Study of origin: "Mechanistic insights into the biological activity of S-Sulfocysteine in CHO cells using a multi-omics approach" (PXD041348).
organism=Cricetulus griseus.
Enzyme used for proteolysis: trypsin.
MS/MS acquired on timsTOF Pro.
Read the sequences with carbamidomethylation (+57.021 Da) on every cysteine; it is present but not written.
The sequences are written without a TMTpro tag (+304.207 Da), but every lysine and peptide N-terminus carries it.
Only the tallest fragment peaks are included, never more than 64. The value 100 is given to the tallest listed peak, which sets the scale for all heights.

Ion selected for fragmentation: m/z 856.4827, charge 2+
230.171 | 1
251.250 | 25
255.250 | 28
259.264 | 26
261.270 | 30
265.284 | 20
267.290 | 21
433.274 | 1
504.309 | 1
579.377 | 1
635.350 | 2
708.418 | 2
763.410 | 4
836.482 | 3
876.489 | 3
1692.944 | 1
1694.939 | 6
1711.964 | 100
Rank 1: QAMQIQEQK
ID confidence: 90%
PTMs: only the fixed ones | Molecular formula: C61[13C]14H128N16[15N]4O22S | Calculated monoisotopic mass: 1710.9584 Da | Explained intensity: 42% | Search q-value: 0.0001 | Stretches of unproven order: Q8-K9
Fragment annotation:
mz,ion
579.38,y2
708.42,y3
836.48,y4
433.27,b1
504.31,b2
635.35,b3
763.41,b4
876.49,b5
1711.96,precursor